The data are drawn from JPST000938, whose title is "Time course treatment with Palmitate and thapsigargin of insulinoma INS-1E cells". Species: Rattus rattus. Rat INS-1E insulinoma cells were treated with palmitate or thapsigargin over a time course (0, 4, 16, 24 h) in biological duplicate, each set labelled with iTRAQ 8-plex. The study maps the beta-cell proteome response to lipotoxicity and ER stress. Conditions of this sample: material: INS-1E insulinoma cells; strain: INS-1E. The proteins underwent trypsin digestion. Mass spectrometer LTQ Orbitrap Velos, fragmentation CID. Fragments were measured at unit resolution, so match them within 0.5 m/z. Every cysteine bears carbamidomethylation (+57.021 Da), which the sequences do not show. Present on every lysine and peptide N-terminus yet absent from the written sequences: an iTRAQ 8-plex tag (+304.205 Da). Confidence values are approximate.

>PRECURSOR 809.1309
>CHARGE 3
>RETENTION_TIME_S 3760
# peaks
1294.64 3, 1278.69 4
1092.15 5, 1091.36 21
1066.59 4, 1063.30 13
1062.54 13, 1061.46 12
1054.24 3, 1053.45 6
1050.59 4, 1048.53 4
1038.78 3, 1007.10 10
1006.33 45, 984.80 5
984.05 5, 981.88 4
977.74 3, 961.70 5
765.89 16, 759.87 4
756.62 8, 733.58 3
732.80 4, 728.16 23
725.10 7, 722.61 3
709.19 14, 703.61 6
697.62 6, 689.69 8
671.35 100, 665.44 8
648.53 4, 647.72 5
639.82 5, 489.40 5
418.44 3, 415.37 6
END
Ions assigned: 415.37 y4; 961.70 y6; 418.44 b1; 489.40 b2; 1066.59 b7; 1294.64 b9; 697.62 b10^2; 1006.33 b13^2; 1062.54 b14^2; 1091.36 b15^2; 1048.53 b7-18; 671.35 y10-18^2 or b13^3
Likeliest peptide: LAP(ox)DYDALDVANKIGII
Assignment confidence: 45%
Also possible: anything else (prob. 55%)
Measured neutral mass: 2424.371 Da